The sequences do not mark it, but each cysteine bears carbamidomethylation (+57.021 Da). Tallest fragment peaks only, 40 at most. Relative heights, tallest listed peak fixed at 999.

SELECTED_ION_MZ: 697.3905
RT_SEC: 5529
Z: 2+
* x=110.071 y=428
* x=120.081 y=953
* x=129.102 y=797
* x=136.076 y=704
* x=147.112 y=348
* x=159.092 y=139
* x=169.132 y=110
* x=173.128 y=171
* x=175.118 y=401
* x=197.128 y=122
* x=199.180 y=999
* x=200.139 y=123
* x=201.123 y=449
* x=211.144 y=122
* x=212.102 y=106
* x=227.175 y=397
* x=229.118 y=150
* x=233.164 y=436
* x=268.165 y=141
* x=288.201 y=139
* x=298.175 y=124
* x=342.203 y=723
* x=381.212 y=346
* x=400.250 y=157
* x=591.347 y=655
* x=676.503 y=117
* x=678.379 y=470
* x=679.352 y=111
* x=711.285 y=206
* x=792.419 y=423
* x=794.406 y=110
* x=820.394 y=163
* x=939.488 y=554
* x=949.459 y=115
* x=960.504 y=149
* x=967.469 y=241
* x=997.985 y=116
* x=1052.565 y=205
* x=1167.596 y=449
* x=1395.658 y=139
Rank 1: LLDLFNSPISFK
Certainty: 99%
Mods: none | Calculated mass: 1392.7653 Da | Matched intensity: 65% | Protein match: Uncharacterized protein LOC725439 (LOC725439, A0A7M7IGK5) | Position in protein: 77-88 | Measured neutral mass: 1392.766 Da | Specificity: one end was not made by the enzyme | Residues the ladder does not order: P8-I9, S10-F11
Interpreted peaks:
199.180 → a2
120.081 → imm. F
129.102 → y1-18
342.203 → b3
591.347 → y5
939.488 → y8
678.379 → y6
1167.596 → y10
201.123 → internal IS
792.419 → y7
227.175 → b2
147.112 → y1
381.212 → y3
1052.565 → y9
173.128 → internal IS-28
229.118 → internal LD
298.175 → internal SPI
211.144 → internal PI

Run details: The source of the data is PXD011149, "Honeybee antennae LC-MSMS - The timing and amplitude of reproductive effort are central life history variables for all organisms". The material is from Apis mellifera. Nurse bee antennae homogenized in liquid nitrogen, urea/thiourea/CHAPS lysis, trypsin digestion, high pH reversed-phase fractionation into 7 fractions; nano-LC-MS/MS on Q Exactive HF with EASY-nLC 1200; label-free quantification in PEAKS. Proteins were cut into peptides with trypsin.